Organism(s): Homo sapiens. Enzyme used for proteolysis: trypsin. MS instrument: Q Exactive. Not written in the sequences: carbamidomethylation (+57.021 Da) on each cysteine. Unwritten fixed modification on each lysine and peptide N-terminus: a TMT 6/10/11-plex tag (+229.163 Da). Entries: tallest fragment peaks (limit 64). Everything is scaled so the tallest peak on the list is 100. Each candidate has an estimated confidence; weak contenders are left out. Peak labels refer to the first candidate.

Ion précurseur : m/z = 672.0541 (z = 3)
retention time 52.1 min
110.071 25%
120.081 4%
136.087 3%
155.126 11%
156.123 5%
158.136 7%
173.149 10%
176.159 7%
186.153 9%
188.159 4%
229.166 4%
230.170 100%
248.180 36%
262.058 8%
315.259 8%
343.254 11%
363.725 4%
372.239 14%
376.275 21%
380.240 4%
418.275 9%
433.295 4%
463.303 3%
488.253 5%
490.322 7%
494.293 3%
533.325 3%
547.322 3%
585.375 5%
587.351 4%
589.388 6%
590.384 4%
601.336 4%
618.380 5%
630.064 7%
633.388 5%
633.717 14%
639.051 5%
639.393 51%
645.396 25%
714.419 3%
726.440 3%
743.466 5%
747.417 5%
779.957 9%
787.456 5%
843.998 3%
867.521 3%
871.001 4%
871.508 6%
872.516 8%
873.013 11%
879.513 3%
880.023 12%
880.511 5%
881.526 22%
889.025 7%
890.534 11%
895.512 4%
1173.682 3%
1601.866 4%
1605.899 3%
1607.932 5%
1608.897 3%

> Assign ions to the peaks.
120.081 [imm F]; 230.170 [tag ion]; 315.259 [a1]; 343.254 [b1]; 363.725 [y4-17^2]; 372.239 [y4^2]; 376.275 [y1]; 490.322 [b2]; 585.375 [y6-98^2]; 587.351 [b6-98^2]; 590.384 [a3]; 618.380 [b3]; 639.393 [precursor-98^3]; 726.440 [y4-17]; 743.466 [y4]; 747.417 [b4]; 787.456 [y9-98^2]

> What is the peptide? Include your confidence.
* LFQEKS[Phospho]PNRK	high

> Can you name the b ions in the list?
b1, b2, b3 and b4.